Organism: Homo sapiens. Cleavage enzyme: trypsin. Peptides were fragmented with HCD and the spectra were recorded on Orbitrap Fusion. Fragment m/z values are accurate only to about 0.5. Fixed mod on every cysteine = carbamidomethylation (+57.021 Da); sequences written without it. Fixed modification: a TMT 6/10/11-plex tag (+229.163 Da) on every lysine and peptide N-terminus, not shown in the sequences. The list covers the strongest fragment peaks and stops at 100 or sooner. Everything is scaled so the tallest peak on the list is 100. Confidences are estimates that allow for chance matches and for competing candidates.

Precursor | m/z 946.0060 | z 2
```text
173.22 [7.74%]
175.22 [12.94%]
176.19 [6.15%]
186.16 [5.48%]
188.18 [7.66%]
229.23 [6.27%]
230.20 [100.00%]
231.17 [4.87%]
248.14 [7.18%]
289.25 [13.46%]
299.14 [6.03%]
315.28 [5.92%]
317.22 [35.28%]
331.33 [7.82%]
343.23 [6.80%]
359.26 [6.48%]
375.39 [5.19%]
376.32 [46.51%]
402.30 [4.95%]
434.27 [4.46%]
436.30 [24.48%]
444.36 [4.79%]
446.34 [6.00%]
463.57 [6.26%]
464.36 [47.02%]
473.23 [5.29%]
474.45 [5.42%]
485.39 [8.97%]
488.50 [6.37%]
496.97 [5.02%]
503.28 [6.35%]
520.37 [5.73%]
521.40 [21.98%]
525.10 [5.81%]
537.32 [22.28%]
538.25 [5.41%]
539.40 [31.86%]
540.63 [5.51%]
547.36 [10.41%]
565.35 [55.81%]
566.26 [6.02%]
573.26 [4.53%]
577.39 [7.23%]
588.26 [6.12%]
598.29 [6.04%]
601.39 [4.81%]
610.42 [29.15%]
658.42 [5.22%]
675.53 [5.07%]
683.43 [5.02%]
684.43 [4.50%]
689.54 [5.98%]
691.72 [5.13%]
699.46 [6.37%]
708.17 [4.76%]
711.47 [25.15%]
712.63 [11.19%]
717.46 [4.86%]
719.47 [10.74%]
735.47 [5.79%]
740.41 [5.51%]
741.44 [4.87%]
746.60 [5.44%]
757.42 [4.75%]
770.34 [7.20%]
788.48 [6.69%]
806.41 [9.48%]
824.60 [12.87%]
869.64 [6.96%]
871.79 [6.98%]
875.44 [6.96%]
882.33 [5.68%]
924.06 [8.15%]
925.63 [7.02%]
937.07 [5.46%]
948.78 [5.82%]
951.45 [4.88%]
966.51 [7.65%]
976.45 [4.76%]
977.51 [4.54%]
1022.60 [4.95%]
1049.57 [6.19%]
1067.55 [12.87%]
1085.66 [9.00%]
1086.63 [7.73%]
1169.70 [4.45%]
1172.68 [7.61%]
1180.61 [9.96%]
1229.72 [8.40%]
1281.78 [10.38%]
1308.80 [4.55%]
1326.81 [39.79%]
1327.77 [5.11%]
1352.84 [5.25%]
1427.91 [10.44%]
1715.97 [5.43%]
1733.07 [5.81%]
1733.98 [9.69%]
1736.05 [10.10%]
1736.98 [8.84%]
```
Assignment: SFTPGSCTLTAYK (confidence 0.99)
PTMs: only the fixed ones
Monoisotopic mass: 1889.9963 Da
Mass error: +0.6 ppm
Intensity explained: 55%
Cleavages seen: 12 of 12
Protein match: Pre-mRNA-processing-splicing factor 8 (PRPF8, Q6P2Q9)
Observed mass: 1889.997 Da
Peptide ends: one end was not made by the enzyme
Order not fixed by the main ion series: none
What each peak is: 289.25 a1, 317.22 b1, 359.26 y1-NH3, 376.32 y1, 436.30 a2, 446.34 b2-H2O, 464.36 b2, 521.40 y2-H2O, 537.32 a3, 539.40 y2, 547.36 b3-H2O, 565.35 b3, 566.26 b3 M+1, 610.42 y3, 711.47 y4, 712.63 y4 M+1, 719.47 b5, 788.48 b6-H2O, 806.41 b6, 824.60 y5, 925.63 y6, 937.07 precursor-H2O(2+), 966.51 b7, 1049.57 b8-H2O, 1067.55 b8, 1085.66 y7, 1086.63 y7 M+1, 1172.68 y8, 1180.61 b9, 1229.72 y9, 1281.78 b10, 1308.80 y10-H2O, 1326.81 y10, 1327.77 y10 M+1, 1352.84 b11, 1427.91 y11